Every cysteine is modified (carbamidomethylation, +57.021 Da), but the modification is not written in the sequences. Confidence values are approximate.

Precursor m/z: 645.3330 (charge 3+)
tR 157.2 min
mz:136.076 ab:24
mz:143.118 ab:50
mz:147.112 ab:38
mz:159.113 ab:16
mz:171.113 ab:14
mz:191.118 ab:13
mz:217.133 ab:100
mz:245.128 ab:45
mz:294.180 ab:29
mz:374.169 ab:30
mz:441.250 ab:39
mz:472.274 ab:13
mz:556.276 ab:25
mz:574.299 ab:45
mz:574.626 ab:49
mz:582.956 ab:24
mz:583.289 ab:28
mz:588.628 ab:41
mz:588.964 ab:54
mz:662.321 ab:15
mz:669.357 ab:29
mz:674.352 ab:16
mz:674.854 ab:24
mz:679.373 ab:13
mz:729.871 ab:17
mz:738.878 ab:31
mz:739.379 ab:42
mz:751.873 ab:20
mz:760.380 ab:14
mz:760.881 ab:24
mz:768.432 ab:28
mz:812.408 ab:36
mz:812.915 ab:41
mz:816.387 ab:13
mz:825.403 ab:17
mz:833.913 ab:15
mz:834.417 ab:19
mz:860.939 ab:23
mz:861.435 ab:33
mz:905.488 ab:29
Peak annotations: 147.112 (y1 +K) | 294.180 (y2 +F) | 441.250 (y3 +F) | 556.276 (y4 +D) | 669.357 (y5 +I) | 768.432 (y6 +V) | 905.488 (y7 +H) | 674.352 (y11++) | 738.878 (y12++ +E) | 812.408 (y13++ +F) | 860.939 (y14++ +P) | 729.871 (y12-H2O++) | 374.169 (PFE internal) | 674.854 (y11++ iso1) | 739.379 (y12++ iso1) | 812.915 (y13++ iso1) | 861.435 (y14++ iso1)
Match: (+43.01)-GLPFEAENKHVIDFFK
How sure: 0.99
Chemical formula: C91H132N22O25 | Mass error: +1.9 ppm | Backbone bonds with an ion: 11 of 15 | Source protein: RNA-binding protein 12 (RBM12, Q9NTZ6) | Position in protein: 436-451 | Protein's organism: Homo sapiens

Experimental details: Organism of origin: Homo sapiens. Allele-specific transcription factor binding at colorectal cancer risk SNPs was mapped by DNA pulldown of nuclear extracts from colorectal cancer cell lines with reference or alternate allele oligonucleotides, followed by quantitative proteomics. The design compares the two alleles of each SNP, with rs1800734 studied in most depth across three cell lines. The digesting enzyme was trypsin. How were the ions fragmented? By HCD.